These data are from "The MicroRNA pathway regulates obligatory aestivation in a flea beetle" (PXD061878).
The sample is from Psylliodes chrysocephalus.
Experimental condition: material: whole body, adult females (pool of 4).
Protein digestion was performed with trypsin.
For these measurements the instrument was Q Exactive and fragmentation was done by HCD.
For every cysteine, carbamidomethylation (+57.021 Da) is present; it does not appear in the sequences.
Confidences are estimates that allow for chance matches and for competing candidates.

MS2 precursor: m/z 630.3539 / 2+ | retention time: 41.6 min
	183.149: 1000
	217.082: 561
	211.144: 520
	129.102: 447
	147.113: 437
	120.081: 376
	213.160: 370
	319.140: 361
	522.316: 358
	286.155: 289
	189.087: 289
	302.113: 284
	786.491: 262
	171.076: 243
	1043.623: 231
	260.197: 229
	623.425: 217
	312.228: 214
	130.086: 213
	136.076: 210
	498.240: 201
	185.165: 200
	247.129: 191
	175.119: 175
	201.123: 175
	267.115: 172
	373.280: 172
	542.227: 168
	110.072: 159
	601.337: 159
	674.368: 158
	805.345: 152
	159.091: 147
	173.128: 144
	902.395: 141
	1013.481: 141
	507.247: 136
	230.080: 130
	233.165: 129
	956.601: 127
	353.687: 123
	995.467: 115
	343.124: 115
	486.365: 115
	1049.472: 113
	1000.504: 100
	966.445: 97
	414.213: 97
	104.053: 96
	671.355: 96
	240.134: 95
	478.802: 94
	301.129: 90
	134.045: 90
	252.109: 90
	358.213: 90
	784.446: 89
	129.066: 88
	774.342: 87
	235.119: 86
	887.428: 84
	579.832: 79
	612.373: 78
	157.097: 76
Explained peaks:
b2	217.082
y1-H2O	129.102
y1	147.113
y9++	522.316
a2	189.087
y6	786.491
y9	1043.623
y2	260.197
y5	623.425
y1-NH3	130.086
immonium Y	136.076
y3	373.280
immonium H	110.072
y8	956.601
b4-H2O	343.124
y4	486.365
b9	1000.504
LYH internal	414.213
y8++	478.802
b7	774.342
b8	887.428
y10++	579.832
Proposed peptides:
  TDSGLYHILLK (99%)
Chemical formula: C58H94N14O17
Calculated monoisotopic mass: 1258.6921 Da
Error: +0.9 ppm
Explained intensity: 37%
Measured neutral mass: 1258.693 Da
Order taken from the database: G4-L5